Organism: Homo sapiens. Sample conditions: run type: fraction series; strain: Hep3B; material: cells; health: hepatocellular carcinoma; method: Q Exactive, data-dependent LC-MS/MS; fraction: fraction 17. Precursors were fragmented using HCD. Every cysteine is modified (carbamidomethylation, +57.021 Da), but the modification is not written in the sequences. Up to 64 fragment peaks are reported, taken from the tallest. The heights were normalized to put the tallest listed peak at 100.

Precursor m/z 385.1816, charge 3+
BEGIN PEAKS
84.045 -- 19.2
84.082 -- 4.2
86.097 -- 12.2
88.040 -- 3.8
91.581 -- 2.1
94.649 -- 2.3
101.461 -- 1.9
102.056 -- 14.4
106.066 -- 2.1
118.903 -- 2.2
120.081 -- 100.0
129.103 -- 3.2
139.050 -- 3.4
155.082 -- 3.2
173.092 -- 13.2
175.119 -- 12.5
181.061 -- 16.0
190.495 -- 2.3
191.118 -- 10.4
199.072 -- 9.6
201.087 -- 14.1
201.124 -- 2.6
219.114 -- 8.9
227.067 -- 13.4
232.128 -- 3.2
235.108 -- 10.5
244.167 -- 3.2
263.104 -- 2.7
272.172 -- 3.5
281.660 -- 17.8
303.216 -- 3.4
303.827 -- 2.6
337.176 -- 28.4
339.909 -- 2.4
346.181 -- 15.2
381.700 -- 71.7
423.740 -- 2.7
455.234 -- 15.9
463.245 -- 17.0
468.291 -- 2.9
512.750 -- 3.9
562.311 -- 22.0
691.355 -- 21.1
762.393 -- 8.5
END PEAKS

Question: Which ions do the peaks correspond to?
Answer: Imm-F 120.081 | y6 2+ 381.700 | y5-H2O 2+ 337.176 | y4 562.311 | y5 691.355 | Imm-E-H2O 84.045 | y4 2+ 281.660 | y3 463.245 | y7 2+ 455.234 | y5 2+ 346.181 | a1 102.056 | int. AE 201.087 | b2-H2O 227.067 | int. AE-CO 173.092 | y1 175.119 | int. DF-CO 235.108 | int. FA-CO 191.118 | int. FA 219.114 | y6 762.393 | Imm-K-NH3 84.082 | y8 2+ 512.750 | Imm-D 88.040 | y2 303.216 | y3 2+ 232.128 | int. DF 263.104 | y7 3+ 303.827

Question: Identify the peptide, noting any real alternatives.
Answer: {"EDFAEVCKR": 0.99}